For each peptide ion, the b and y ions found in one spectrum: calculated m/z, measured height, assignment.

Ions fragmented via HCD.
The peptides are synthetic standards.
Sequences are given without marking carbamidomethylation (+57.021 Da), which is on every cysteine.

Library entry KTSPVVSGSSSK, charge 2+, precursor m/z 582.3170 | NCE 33
147.113	999	y1+
234.145	278	y2+
552.262	504	y6+
651.331	280	y7+
847.452	679	y9+
934.484	483	y10+
1035.532	565	y11+

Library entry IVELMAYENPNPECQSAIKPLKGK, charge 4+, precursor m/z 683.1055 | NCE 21
204.134	9	y2+
213.160	229	b2+
342.202	161	b3+
455.286	101	b4+
485.938	193	y13+++
542.366	19	y5+
556.303	689	y15+++
586.327	105	b5+
594.317	105	y16+++
615.355	14	y11++
637.332	30	y17+++
657.364	195	b6+
691.686	82	y18+++
715.365	88	y19+++
728.403	999	y13++
759.045	82	y20+++
785.424	64	y14++
796.740	48	y21+++
820.427	74	b7+
833.951	428	y15++
839.754	110	y22+++
890.972	97	y16++
949.470	80	b8+
955.494	48	y17++
1037.025	34	y18++
1063.513	105	b9+
1072.544	23	y19++

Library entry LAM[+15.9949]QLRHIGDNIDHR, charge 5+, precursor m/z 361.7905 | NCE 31
156.593	100	y2++
175.119	242	y1+
185.128	21	b2+
214.106	34	y3++
270.648	34	y4++
312.178	999	y2+
327.670	41	y5++
365.207	5	b6++
385.183	18	y6++
413.694	56	y7++
427.205	336	y3+
433.737	31	b7++
460.222	9	b4+
470.236	32	y8++
491.927	24	y12+++
540.289	55	y4+
576.303	40	b10++
616.816	6	y10++
633.325	7	b11++
654.332	59	y5+
673.358	20	y11++
729.408	20	b6+
769.359	28	y6+
826.380	95	y7+
866.466	7	b7+
939.464	8	y8+